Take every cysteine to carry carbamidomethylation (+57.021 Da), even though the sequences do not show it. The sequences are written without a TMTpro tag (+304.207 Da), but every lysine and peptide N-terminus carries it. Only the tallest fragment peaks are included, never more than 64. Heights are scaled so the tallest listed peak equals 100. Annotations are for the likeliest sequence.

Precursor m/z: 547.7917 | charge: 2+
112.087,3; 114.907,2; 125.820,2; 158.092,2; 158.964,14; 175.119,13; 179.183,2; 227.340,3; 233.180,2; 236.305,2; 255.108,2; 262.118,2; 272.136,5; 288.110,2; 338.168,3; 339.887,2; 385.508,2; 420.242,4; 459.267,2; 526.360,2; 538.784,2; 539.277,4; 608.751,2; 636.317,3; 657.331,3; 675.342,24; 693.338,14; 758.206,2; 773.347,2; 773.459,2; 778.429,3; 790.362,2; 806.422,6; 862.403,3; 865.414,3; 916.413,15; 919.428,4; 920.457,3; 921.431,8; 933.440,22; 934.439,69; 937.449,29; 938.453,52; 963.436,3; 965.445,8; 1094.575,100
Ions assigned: 175.119 y1 | 459.267 y4 | 675.342 y6 | 420.242 b1 | 636.317 b3 | 693.338 b4 | 806.422 b5 | 920.457 b6 | 158.092 y1-NH3 | 272.136 y2-NH3 | 657.331 y6-H2O | 778.429 a5 | 538.784 parent-H2O 2+ | 539.277 parent-NH3 2+ | 1094.575 parent | 112.087 Imm-R-NH3
Peptide matches:
  DESGLNR (99%)
Mods: only the fixed ones; Calculated mass: 1093.5688 Da; Bond coverage: 5 of 6; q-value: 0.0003; Measured neutral mass: 1093.569 Da

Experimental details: The specimen is from Rattus norvegicus. Experimental condition: material: hippocampus; time: aged (70 weeks old at start); tmt mix: ethanol gavage and water gavage rats; fraction: 7. The peptides result from digestion with trypsin. Which instrument? Q Exactive HF.